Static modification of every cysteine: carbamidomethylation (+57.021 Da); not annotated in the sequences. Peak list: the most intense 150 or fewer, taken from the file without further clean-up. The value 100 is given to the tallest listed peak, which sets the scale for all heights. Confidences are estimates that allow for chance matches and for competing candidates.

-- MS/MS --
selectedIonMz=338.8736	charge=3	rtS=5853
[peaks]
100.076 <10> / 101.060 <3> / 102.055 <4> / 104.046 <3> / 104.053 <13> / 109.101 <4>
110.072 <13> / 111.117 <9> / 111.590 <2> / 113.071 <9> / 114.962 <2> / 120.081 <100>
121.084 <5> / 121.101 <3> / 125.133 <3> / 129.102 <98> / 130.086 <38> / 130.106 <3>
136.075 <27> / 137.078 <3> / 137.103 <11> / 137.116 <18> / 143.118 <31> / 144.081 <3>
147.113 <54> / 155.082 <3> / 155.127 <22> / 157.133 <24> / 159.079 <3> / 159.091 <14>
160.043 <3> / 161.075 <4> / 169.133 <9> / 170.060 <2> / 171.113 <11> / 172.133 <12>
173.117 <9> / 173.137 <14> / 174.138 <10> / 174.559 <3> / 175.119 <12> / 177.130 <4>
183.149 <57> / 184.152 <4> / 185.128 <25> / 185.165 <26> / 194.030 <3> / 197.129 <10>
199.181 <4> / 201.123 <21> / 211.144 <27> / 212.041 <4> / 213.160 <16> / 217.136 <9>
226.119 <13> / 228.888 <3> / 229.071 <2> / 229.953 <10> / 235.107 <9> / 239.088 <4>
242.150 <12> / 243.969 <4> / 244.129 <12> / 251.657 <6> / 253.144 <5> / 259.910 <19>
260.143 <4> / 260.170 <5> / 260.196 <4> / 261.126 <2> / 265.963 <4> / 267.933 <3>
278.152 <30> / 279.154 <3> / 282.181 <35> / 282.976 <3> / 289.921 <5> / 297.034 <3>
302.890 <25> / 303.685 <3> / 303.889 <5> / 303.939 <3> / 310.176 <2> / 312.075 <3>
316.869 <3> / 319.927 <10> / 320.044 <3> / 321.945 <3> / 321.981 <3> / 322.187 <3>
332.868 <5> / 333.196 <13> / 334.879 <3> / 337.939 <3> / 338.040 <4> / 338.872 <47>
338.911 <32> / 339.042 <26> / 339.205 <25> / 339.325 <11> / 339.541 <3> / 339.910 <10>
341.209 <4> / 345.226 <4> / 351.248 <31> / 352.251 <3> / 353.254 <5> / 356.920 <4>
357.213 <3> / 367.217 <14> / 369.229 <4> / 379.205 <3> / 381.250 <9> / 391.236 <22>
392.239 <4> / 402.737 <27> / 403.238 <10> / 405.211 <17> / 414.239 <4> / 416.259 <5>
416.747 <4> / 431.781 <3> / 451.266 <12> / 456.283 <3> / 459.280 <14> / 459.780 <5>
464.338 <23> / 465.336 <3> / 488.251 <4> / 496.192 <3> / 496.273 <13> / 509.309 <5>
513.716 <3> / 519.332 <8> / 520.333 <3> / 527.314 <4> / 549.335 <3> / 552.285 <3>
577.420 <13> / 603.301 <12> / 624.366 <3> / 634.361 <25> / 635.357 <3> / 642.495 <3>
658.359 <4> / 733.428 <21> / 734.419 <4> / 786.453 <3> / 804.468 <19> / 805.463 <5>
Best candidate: PLAVDKIMK
Reliability: high, 99%
Modified residues: none | Calculated mass: 1013.5943 Da | Error: +4.6 ppm | From protein: Protein S100-A10 (S100A10, P60903) | Species: Homo sapiens | Observed mass: 1013.599 Da
Assigned peaks:
104.053 imm(M)
129.102 y1-18
130.086 y1-17
130.106 y1-18 iso1
147.113 y1
183.149 a2
184.152 a2 iso1
211.144 b2
251.657 y4-17^2
260.143 y2-18
260.170 y4^2
261.126 y2-17
278.152 y2
279.154 y2 iso1
282.181 b3
303.685 b6-18^2
332.868 p-18^3
333.196 p-17^3
338.872 p^3
339.205 p^3 iso1
339.541 p^3 iso2
353.254 a4
357.213 internal DKI
367.217 y6^2
369.229 b7^2
381.250 b4
391.236 y3
392.239 y3 iso1
402.737 y7^2
403.238 y7^2 iso1
456.283 internal VDKI
459.280 y8^2
459.780 y8^2 iso1
488.251 internal DKIM
496.273 b5
519.332 y4
520.333 y4 iso1
624.366 b6
634.361 y5
733.428 y6
786.453 y7-18
804.468 y7

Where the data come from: Taxon: Homo sapiens. Conditions of this sample: material: prostate tissue (FFPE radical prostatectomy); extract: whole cell protein extract, SAX fractionated; method: Super-SILAC spike-in reference, Q Exactive. Precursor fragmentation: HCD.